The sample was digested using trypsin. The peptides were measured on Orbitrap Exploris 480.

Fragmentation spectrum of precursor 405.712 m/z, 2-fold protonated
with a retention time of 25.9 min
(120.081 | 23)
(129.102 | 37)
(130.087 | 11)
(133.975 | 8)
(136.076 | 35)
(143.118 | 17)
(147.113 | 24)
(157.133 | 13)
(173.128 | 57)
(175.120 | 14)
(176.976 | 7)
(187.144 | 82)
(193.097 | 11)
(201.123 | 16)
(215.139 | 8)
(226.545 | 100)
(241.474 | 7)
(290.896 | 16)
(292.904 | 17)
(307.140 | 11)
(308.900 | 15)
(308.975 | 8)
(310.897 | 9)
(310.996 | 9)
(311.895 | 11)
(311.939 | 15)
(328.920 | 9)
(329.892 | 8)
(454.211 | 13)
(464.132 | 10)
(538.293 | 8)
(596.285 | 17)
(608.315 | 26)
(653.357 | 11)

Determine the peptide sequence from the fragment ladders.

The precursor ion (m/z 405.712, charge 2+) has a neutral mass of 809.409 Da.

y ions read from the C-terminal end; the starting point is water plus a proton (19.018):
y1 147.113: +128.095 = K
y2 307.140: +160.027 = C(+57.02)
y3 454.211: +147.071 = F
y5 596.285: +142.074 = perhaps A + A
Mass difference, last y ion to MH+: 214.13 = possibly L/I + T (order not shown)

Together the steps give <214.13><142.074>FC(+57.02)K, with each open stretch written as its mass.

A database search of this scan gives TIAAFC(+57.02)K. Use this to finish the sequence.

Gap 214.13 -> TI (214.132)
Gap 142.074 -> AA (142.074)
The whole peptide comes to 809.411 Da, against 809.409 measured.

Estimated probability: 90%
Fragment ions:
* 120.081 = imm F
* 129.102 = y1-H2O
* 130.087 = y1-NH3
* 147.113 = y1
* 187.144 = a2
* 215.139 = b2
* 307.140 = y2
* 454.211 = y3
* 596.285 = y5